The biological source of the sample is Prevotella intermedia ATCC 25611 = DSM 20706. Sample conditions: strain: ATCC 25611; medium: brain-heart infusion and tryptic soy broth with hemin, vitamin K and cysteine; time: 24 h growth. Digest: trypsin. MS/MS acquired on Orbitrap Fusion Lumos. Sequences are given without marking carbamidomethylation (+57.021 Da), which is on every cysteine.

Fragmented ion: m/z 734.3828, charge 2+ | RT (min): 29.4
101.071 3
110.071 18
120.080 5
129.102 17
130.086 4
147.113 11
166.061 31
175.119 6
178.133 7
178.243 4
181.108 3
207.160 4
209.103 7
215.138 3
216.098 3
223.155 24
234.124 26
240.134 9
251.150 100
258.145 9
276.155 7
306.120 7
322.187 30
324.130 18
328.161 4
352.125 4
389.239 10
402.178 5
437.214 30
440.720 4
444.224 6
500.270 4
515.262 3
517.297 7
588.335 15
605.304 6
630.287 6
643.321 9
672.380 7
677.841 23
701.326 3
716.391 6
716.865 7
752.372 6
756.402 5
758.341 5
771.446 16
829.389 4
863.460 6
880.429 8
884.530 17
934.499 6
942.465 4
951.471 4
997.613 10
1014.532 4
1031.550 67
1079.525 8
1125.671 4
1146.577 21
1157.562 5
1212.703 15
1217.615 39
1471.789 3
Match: LHADPAFQAQLEK - 99%
Monoisotopic mass: 1466.7518 Da; Mass error: -0.5 ppm; Bonds covered: 12 of 12; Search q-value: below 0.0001; Order taken from the database: none
Annotated peaks:
b_2+	251.150
y_9+	1031.550
y_11+	1217.615
b_4+	437.214
b_3+	322.187
a_2+	223.155
y_12++	677.841
y_10+	1146.577
Imm-H	110.071
int. HAD	324.130
y_1-H2O+	129.102
y_5+	588.335
y_1+	147.113
y_3+	389.239
y_2-H2O+	258.145
int. PAFQAQ	643.321
b_10+	1079.525
b_8+	880.429
y_4+	517.297
int. HA	209.103
y_2+	276.155
b_7+	752.372
y_6+	716.391
int. PAFQ	444.224
y_7+	863.460
b_6+	605.304
y_8+	934.499
Imm-F	120.080
b_8++	440.720
y_4-NH3+	500.270
int. QAQ	328.161
y_1-NH3+	130.086
b_9+	951.471
y_9-NH3+	1014.532
int. HA-CO	181.108
Imm-Q	101.071
int. PAFQA	515.262